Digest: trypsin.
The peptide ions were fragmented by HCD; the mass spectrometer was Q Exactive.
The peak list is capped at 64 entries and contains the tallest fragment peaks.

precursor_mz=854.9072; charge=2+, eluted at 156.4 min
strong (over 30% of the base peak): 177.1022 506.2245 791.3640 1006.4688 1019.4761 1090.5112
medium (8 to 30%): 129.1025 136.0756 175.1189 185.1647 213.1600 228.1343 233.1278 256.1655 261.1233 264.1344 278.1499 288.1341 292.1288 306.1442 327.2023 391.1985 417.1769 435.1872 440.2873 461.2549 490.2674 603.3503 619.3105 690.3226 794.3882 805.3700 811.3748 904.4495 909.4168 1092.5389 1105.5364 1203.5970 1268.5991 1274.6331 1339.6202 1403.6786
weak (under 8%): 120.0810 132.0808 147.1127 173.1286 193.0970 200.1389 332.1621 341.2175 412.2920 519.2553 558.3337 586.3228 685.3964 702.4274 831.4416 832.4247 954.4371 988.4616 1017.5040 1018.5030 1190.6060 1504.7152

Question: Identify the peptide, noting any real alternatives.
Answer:
- (+57.02)-FTEALADITNDANTR | 85%
- other | 15%

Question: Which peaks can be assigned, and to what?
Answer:
mz,ion
1090.5112,y_10
506.2245,b_4
177.1022,a_1
1019.4761,y_9
791.3640,y_7
1203.5970,y_11
435.1872,b_3
904.4495,y_8
417.1769,b_3-H2O
288.1341,b_2-H2O
1274.6331,y_12
1403.6786,y_13
306.1442,b_2
619.3105,b_5
256.1655,internal-ALA
175.1189,y_1
690.3226,y_6
278.1499,a_2
805.3700,b_7
120.0810,F immonium
1504.7152,y_14

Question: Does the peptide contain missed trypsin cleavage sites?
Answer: No, none.

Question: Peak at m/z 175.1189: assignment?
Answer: The peak at m/z 175.1189 is assigned to y_1, which represents the last residue (R), charge 1+.